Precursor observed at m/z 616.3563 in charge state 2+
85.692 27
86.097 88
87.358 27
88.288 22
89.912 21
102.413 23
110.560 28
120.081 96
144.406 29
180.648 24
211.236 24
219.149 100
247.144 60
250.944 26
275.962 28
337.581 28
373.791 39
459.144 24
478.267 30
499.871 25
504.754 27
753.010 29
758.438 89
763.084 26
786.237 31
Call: FVINPSGGLISK [60%]
Neutral mass: 1230.698 Da
Peak identities:
85.692 27 unassigned
86.097 88 imm. L/I
87.358 27 unassigned
88.288 22 unassigned
89.912 21 unassigned
102.413 23 unassigned
110.560 28 unassigned
120.081 96 imm. F
144.406 29 unassigned
180.648 24 unassigned
211.236 24 unassigned
219.149 100 a(2)
247.144 60 b(2)
250.944 26 unassigned
275.962 28 unassigned
337.581 28 unassigned
373.791 39 unassigned
459.144 24 unassigned
478.267 30 unassigned
499.871 25 unassigned
504.754 27 unassigned
753.010 29 unassigned
758.438 89 y(8)
763.084 26 unassigned
786.237 31 unassigned

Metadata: Derived from Sparus aurata. Sample conditions: material: liver; trial: net handling; time: 45 days. The protease here was trypsin. For these measurements the instrument was Q Exactive.